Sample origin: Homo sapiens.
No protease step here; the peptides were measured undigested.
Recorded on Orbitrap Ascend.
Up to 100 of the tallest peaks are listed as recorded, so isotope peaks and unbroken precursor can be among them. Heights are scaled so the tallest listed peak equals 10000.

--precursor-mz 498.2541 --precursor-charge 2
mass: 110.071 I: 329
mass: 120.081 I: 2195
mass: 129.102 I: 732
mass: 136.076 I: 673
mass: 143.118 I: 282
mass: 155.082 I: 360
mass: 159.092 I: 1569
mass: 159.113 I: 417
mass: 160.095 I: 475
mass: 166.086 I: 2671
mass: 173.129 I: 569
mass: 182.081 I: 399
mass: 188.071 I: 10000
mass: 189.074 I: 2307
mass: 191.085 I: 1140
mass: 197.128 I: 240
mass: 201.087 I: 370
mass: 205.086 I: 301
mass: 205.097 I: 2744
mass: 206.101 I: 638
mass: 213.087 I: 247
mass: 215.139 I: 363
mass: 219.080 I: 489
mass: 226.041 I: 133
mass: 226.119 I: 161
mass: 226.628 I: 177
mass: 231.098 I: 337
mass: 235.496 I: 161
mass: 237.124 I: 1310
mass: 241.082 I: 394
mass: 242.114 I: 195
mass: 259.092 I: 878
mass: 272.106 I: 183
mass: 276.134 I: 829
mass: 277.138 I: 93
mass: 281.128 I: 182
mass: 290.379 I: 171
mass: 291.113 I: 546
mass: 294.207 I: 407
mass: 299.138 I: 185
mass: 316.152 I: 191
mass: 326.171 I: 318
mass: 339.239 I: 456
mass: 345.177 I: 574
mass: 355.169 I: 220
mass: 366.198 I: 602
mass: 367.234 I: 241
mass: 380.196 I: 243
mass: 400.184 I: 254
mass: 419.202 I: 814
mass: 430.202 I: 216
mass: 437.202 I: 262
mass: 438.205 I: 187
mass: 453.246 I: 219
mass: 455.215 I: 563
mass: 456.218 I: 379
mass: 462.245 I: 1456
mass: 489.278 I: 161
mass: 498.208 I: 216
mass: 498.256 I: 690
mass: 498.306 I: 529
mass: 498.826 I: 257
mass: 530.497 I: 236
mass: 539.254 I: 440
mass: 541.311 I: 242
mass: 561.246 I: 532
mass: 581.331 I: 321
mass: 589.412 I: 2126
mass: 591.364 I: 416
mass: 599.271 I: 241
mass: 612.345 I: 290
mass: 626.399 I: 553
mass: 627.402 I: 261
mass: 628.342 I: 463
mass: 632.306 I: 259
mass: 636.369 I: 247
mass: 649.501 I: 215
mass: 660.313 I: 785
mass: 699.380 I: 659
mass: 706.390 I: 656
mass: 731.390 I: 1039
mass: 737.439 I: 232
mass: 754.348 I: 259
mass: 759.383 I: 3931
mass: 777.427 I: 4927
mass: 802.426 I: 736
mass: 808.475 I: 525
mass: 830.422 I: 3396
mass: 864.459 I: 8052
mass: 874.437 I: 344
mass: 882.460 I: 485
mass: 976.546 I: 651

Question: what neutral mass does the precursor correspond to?
Applying (m/z − 1.00728) × 2 yields 994.494 Da.

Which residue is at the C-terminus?
Phenylalanine, i.e. F.

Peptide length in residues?
Residue count: 9.

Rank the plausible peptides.
1. MSADRVVAF | 99%

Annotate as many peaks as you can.
y1 166.086
y2 237.124
y5 591.364
y6 706.390
y7 777.427
y8 864.459
b2 219.080
b5 561.246
b5^2 281.128
b6 660.313
b7 759.383
b7^2 380.196
b8 830.422
b3-H2O 272.106
a2 191.085
a7 731.390
a8 802.426
prec^2 498.256
int(SADR) 430.202
immonium F 120.081

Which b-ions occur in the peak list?
b2, b5, b6, b7 and b8.

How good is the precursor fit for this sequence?
Against the calculated m/z of 498.2526, the error is +3.1 ppm.

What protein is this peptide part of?
COUP transcription factor 2 (NR2F2, P24468), residues 280 to 288; the same sequence is also encoded elsewhere (other genes: 1).

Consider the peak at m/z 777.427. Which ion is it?
m/z 777.427 is due to y7, that is, the last 7 residues (ADRVVAF), charge 1+.